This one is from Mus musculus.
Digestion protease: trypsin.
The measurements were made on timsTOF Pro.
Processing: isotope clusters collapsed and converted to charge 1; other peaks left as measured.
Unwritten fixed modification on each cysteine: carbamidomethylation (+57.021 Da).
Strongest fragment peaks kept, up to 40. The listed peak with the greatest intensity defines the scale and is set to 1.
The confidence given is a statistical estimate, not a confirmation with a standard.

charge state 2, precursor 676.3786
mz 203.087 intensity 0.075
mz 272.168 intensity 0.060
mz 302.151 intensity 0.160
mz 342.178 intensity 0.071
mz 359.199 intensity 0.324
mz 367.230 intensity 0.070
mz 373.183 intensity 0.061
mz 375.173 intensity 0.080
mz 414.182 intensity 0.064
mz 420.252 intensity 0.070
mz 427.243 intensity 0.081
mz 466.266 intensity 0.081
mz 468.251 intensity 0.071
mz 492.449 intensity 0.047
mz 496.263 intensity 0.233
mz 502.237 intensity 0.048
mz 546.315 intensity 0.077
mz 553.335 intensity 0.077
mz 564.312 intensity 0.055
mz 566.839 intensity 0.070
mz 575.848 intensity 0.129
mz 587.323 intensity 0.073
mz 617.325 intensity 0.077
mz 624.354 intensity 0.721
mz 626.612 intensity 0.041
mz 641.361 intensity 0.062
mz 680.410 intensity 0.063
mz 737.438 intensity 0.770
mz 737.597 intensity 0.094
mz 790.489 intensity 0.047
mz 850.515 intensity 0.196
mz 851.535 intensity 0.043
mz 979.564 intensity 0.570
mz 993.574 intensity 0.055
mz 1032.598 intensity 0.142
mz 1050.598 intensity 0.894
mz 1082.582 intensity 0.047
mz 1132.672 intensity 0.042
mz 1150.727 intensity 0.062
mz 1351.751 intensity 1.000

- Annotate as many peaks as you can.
  272.168 y2 | 359.199 y3 | 496.263 y4 | 624.354 y5 | 737.438 y6 | 850.515 y7 | 979.564 y8 | 1050.598 y9 | 203.087 b2 | 302.151 b3 | 373.183 b4 | 502.237 b5 | 993.574 b9 | 342.178 y3-NH3 | 1032.598 y9-H2O | 1351.751 parent

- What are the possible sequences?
  AMVAEIIKHSPR [almost certain]

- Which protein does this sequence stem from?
  L-lactate dehydrogenase (Ldhal6b, Q8BVP2), residues 169 to 180.